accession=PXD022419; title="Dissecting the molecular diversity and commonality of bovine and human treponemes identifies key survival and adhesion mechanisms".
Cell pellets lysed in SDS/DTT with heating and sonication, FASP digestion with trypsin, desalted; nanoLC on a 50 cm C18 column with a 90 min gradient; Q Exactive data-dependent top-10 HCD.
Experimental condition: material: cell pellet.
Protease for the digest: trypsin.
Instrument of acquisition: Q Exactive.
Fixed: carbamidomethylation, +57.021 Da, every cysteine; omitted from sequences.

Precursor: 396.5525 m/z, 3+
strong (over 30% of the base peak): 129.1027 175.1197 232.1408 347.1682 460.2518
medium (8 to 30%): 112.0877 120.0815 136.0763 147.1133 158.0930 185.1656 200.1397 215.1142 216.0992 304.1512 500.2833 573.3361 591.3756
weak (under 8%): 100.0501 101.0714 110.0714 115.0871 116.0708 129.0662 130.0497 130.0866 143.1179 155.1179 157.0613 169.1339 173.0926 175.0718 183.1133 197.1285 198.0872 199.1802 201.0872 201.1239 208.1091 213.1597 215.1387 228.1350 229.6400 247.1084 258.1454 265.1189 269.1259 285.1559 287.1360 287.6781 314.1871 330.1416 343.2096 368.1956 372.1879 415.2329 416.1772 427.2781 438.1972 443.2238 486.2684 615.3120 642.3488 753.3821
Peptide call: AKNTAEIIDGR
Posterior probability: 0.98
Mods: none
Formula: C49H86N16O18
Mass error: +4.3 ppm
Bonds covered: 8 of 10
Stretches of unproven order: A1-K2, N3-T4
Identified fragments: y1+ at 175.12 | y2+ at 232.14 | y3+ at 347.17 | y4+ at 460.25 | y5+ at 573.34 | b2+ at 200.14 | b4+ at 415.23 | b5+ at 486.27 | b6+ at 615.31 | y1-NH3+ at 158.09 | y2-NH3+ at 215.11 | y3-NH3+ at 330.14 | y4-NH3+ at 443.22 | b2-NH3+ at 183.11 | internal TA at 173.09 | internal NT-H2O at 198.09 | internal AE at 201.09 | internal NT at 216.10 | internal NTA-H2O at 269.13 | internal NTA at 287.14 | internal NTAE at 416.18 | imm(R-NH3) at 112.09